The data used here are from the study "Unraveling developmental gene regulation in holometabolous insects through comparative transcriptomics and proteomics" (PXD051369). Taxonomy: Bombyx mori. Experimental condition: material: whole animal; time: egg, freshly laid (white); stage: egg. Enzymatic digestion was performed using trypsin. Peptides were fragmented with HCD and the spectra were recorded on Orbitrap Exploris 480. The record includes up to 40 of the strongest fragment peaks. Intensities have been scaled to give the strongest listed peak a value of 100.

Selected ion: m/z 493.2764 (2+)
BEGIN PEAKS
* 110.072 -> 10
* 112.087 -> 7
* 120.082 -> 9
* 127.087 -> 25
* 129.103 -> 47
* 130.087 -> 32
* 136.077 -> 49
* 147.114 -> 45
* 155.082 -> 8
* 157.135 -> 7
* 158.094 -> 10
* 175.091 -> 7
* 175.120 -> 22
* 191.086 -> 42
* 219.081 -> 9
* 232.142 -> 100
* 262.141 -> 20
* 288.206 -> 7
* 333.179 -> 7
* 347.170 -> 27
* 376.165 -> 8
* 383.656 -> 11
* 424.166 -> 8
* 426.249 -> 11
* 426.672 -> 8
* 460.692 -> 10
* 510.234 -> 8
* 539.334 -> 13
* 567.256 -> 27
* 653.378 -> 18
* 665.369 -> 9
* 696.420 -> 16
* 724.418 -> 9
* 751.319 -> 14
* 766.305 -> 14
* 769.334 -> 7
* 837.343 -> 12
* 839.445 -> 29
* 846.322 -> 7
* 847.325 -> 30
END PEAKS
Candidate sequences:
- [Acetyl]-RNILNADK [0.75]
- something else [0.25]
Precursor neutral mass: 984.538 Da
Annotation: 112.09: immonium R-NH3 | 129.10: y1-H2O | 130.09: y1-NH3 | 147.11: y1 | 262.14: y2 | 333.18: y3 | 426.25: b3 | 539.33: b4 | 653.38: b5 | 696.42: a6 | 724.42: b6 | 839.45: b7